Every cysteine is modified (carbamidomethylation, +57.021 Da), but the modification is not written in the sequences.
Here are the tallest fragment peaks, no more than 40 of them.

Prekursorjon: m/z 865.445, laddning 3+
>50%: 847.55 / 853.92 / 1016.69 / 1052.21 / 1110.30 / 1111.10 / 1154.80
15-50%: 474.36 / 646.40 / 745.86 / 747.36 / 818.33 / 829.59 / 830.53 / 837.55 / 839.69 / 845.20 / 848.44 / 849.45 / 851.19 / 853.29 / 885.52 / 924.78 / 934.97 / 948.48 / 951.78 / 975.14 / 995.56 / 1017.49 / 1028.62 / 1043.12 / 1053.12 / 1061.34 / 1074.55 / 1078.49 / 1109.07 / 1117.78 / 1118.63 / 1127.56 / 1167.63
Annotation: 646.40 = y6, 747.36 = y7, 818.33 = y8, 1078.49 = y10, 948.48 = y17++, 1127.56 = y20++, 847.55 = b7, 1074.55 = b9, 924.78 = b16++, 975.14 = b17++, 1061.34 = b19++, 1110.30 = b20++, 1016.69 = b18-H2O++, 1052.21 = b19-H2O++, 474.36 = y4 or y9++, 848.44 = b7 isotope
Ranking:
1) LDIPTCFQVLSEIMEATTAVLDK - good, 90%
Modifications: only the fixed ones; Molecular formula: C114H188N26O38S2; Calculated monoisotopic mass: 2593.3019 Da; Neutral mass: 2593.313 Da; Order not shown by the fragments: L1-I3, P4-C6, Q8-V9, L10-I13, M14-E15, T18-A19, L21-K23

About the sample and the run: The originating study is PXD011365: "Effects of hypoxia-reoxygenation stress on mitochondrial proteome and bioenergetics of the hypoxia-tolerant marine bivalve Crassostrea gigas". Origin (species): Magallana gigas. The digesting enzyme was trypsin. Low-resolution MS/MS; allow 0.5 m/z on fragment masses.